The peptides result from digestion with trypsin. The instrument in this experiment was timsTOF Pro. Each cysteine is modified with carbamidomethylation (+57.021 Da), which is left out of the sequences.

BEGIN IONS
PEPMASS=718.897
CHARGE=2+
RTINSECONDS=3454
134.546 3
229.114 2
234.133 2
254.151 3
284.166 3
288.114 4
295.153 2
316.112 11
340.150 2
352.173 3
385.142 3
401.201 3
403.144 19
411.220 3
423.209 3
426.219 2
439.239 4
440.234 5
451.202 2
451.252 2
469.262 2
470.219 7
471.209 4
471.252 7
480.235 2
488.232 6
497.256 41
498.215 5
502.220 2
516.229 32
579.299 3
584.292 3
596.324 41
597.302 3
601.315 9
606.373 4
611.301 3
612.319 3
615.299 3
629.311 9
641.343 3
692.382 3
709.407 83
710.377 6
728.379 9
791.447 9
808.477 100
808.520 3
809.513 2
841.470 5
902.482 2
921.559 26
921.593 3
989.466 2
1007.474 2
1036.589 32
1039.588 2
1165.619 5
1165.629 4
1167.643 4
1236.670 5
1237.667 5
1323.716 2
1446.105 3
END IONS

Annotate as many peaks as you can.
254.151 -> b3-H2O, 295.153 -> y2-NH3, 316.112 -> internal-AED, 352.173 -> y3-NH3, 401.201 -> b4, 403.144 -> internal-SAED, 423.209 -> y4-NH3, 440.234 -> y4, 480.235 -> y5-NH3, 488.232 -> a5, 497.256 -> y5, 498.215 -> b5-H2O, 516.229 -> b5, 579.299 -> y6-NH3, 596.324 -> y6, 601.315 -> a6, 611.301 -> b6-H2O, 629.311 -> b6, 692.382 -> y7-NH3, 709.407 -> y7, 710.377 -> prec-NH3(2+), 728.379 -> b7, 791.447 -> y8-NH3, 808.477 -> y8, 841.470 -> b8, 921.559 -> y9, 1036.589 -> y10, 1165.629 -> y11, 1236.670 -> y12, 1237.667 -> y12 13C

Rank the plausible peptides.
  LSAEDIVLVGAGHR [99%]

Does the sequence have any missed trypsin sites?
The peptide contains none.